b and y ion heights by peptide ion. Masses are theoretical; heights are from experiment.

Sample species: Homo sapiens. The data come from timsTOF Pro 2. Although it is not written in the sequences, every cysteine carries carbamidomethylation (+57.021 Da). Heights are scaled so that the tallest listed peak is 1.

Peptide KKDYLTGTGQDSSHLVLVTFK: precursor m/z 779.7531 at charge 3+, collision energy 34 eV
395.229 0.209 "y3"
478.800 0.770 "y8(2+)"
494.297 0.581 "y4"
535.287 0.801 "b4"
565.832 0.424 "y10(2+)"
604.301 0.869 "b11(2+)"
607.381 0.387 "y5"
648.372 0.476 "b5"
691.333 0.785 "b13(2+)"
706.450 0.796 "y6"
749.419 0.445 "b6"
794.920 1.000 "y15(2+)"
816.405 0.738 "b15(2+)"
819.534 0.188 "y7"
845.444 0.927 "y16(2+)"
907.488 0.597 "b8"
956.593 0.602 "y8"
964.510 0.330 "b9"
972.015 0.482 "b18(2+)"
983.518 0.696 "y18(2+)"
1022.539 0.744 "b19(2+)"
1041.031 0.754 "y19(2+)"
1105.079 0.681 "y20(2+)"
1130.657 0.519 "y10"

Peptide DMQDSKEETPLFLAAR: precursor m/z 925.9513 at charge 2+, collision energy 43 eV
430.277 0.617 "y4"
490.160 1.000 "b4"
577.346 0.717 "y5"
787.482 0.892 "y7"
834.330 0.433 "b7"
888.530 0.917 "y8"
963.372 0.392 "b8"
1017.573 0.550 "y9"
1146.615 0.500 "y10"
1274.710 0.658 "y11"

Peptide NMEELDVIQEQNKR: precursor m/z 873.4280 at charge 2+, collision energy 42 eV
375.133 0.535 "b3"
504.176 0.581 "b4"
545.315 0.784 "y4"
617.260 0.730 "b5"
674.358 1.000 "y5"
732.287 0.261 "b6"
802.417 0.477 "y6"
831.355 0.216 "b7"
915.501 0.295 "y7"
1014.569 0.361 "y8"
1129.596 0.407 "y9"
1242.680 0.452 "y10"
1500.765 0.187 "y12"

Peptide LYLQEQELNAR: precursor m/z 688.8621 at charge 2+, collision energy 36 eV
246.156 0.542 "y2"
277.155 0.779 "b2"
360.199 0.965 "y3"
390.239 0.678 "b3"
473.283 0.583 "y4"
518.297 0.613 "b4"
602.326 0.764 "y5"
647.340 0.608 "b5"
730.384 0.844 "y6"
775.398 0.558 "b6"
859.427 0.904 "y7"
904.441 0.643 "b7"
987.485 1.000 "y8"
1100.569 0.457 "y9"
1131.568 0.292 "b9"

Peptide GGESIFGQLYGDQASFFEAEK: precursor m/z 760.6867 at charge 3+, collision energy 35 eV
244.093 0.522 "b3"
331.125 1.000 "b4"
444.209 0.823 "b5"
591.277 0.537 "b6"
845.391 0.305 "y15(2+)"
918.926 0.956 "y16(2+)"
975.468 0.960 "y17(2+)"
1018.984 0.355 "y18(2+)"

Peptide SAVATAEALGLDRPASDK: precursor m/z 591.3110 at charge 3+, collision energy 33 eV
258.145 0.481 "b3"
329.182 0.275 "b4"
479.751 0.478 "y9(2+)"
501.267 0.420 "b6"
517.262 0.298 "y5"
536.293 0.573 "y10(2+)"
571.812 0.384 "y11(2+)"
630.309 0.224 "b7"
636.333 0.537 "y12(2+)"
671.852 0.705 "y13(2+)"
673.363 0.750 "y6"
701.346 0.204 "b8"
722.376 1.000 "y14(2+)"
757.894 0.425 "y15(2+)"
788.390 0.224 "y7"
807.428 0.254 "y16(2+)"
813.410 0.412 "b17(2+)"
842.947 0.435 "y17(2+)"
871.452 0.295 "b10"
901.474 0.430 "y8"
958.495 0.677 "y9"
1071.579 0.242 "y10"
1142.616 0.379 "y11"
1271.659 0.104 "y12"

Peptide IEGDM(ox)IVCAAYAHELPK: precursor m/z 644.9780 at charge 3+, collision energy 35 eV
243.134 0.392 "b2"
244.166 0.311 "y2"
300.155 0.282 "b3"
357.250 0.255 "y3"
415.182 0.302 "b4"
486.292 0.287 "y4"
562.218 1.000 "b5"
580.282 0.546 "y10(2+)"
623.351 0.571 "y5"
629.816 0.407 "y11(2+)"
675.302 0.343 "b6"
694.388 0.564 "y6"
759.876 0.407 "y13(2+)"
774.370 0.402 "b7"
817.389 0.569 "y14(2+)"
845.900 0.870 "y15(2+)"
857.452 0.750 "y7"
910.421 0.385 "y16(2+)"
928.489 0.299 "y8"
934.401 0.135 "b8"
999.526 0.510 "y9"
1076.475 0.211 "b10"
1159.556 0.750 "y10"
1258.625 0.206 "y11"
1447.634 0.025 "b13"
1576.677 0.172 "b14"

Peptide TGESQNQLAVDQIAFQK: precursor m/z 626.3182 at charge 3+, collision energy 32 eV
288.119 0.521 "b3"
375.151 0.793 "b4"
422.240 0.276 "y3"
425.227 0.737 "y7(2+)"
493.277 0.776 "y4"
503.210 0.517 "b5"
606.361 0.664 "y5"
617.253 0.573 "b6"
734.420 0.616 "y6"
745.311 0.612 "b7"
849.446 1.000 "y7"
858.395 0.349 "b8"
929.432 0.689 "b9"
948.515 0.707 "y8"
1019.552 0.561 "y9"
1028.501 0.914 "b10"
1132.636 0.228 "y10"

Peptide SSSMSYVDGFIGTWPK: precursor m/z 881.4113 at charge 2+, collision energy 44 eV
393.144 0.564 "b4"
430.245 0.838 "y3"
480.176 0.627 "b5"
588.314 1.000 "y5"
701.398 0.657 "y6"
905.488 0.304 "y8"
1020.515 0.392 "y9"
1061.424 0.417 "b10"
1119.583 0.240 "y10"

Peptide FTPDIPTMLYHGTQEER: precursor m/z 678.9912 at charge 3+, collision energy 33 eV
249.123 0.886 "b2"
304.162 0.482 "y2"
428.699 0.843 "y7(2+)"
632.293 1.000 "y10(2+)"
731.343 0.897 "y12(2+)"
856.391 0.861 "y7"
893.925 0.897 "y15(2+)"
1019.454 0.223 "y8"
1132.538 0.723 "y9"
1263.579 0.428 "y10"

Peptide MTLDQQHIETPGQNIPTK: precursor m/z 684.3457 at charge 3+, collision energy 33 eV
345.213 1.000 "y3"
346.180 0.227 "b3"
427.740 0.362 "y8(2+)"
458.297 0.199 "y4"
461.206 0.400 "b4"
478.264 0.407 "y9(2+)"
548.758 0.359 "b9(2+)"
572.340 0.391 "y5"
589.265 0.224 "b5"
599.282 0.364 "b10(2+)"
667.857 0.103 "y12(2+)"
700.399 0.135 "y6"
717.324 0.357 "b6"
757.420 0.332 "y7"
795.915 0.378 "y14(2+)"
853.429 0.345 "y15(2+)"
853.912 0.403 "b15(2+)"
854.383 0.284 "b7"
854.473 0.291 "y8"
909.971 0.167 "y16(2+)"
955.521 0.222 "y9"
960.495 0.295 "y17(2+)"
967.467 0.162 "b8"
1084.563 0.128 "y10"
1096.509 0.156 "b9"
1197.557 0.172 "b10"
1334.706 0.190 "y12"

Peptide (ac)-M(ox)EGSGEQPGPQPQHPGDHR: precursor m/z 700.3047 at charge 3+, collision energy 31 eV
312.178 0.796 "y2"
463.149 0.531 "b4"
472.228 0.752 "y8(2+)"
584.784 0.566 "y10(2+)"
613.295 0.951 "y11(2+)"
649.213 0.566 "b6"
661.821 1.000 "y12(2+)"
725.850 0.504 "y13(2+)"
846.397 0.239 "y7"
890.909 0.606 "y17(2+)"
955.430 0.305 "y18(2+)"